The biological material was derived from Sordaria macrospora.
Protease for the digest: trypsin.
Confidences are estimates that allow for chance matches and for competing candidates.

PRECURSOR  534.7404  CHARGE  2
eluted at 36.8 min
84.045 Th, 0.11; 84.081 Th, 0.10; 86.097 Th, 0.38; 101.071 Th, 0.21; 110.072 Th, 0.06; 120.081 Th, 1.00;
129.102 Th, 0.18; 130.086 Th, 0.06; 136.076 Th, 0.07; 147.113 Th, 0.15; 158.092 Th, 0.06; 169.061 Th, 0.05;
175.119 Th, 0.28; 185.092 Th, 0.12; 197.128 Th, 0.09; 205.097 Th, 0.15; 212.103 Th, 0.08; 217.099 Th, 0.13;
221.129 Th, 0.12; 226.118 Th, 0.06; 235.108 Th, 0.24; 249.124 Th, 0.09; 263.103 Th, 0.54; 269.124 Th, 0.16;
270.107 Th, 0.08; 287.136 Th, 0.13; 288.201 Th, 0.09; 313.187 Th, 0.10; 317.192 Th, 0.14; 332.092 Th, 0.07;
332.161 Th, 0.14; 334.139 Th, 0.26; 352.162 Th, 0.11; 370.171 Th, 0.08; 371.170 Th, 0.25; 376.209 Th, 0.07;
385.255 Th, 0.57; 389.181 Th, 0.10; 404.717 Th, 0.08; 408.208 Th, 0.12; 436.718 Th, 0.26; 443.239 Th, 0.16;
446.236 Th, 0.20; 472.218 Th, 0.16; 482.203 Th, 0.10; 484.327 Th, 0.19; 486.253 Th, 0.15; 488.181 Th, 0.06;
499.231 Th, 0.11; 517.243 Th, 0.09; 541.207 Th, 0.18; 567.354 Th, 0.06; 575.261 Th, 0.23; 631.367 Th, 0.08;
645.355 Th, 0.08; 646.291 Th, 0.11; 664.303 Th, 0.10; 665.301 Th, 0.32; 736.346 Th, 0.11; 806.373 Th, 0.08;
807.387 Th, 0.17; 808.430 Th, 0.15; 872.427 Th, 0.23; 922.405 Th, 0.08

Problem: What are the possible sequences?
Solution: FDAAW[Dioxidation]EAAR
Confidence: 0.90
Not ruled out: none

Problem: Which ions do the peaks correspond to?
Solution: {"84.045": "imm(E-H2O)", "120.081": "imm(F)", "158.092": "y1-NH3", "175.119": "y1", "235.108": "a2", "263.103": "b2", "317.192": "y3", "334.139": "b3", "446.236": "y4", "646.291": "y5-H2O", "664.303": "y5", "806.373": "y7"}